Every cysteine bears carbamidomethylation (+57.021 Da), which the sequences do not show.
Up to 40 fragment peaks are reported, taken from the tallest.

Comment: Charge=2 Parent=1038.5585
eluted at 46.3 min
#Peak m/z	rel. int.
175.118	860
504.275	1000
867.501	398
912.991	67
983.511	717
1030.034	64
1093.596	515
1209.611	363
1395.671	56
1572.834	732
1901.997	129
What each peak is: y1 +R (175.118), y4 +VTE (504.275), y9 (983.511), y11 +PE (1209.611), y13 +GE (1395.671), b8 (867.501), b10 +PE (1093.596), b15 (1572.834), b18 +VTE (1901.997), p-NH3++ (1030.034)
Sequence: VIAQLRGEPEPGLPDVTER [0.90]
Molecular formula: C90H150N26O30
Share of listed intensity explained: 99%
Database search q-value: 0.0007
Precursor neutral mass: 2075.102 Da
Residues whose order the peaks leave open: V1-R6, G7-E8, P9-E10, P11-D15, V16-E18

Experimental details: Recorded for this sample: organism: Homo sapiens; material: dental calculus (ancient). The sample was digested using trypsin. Spectra were acquired on Q Exactive HF.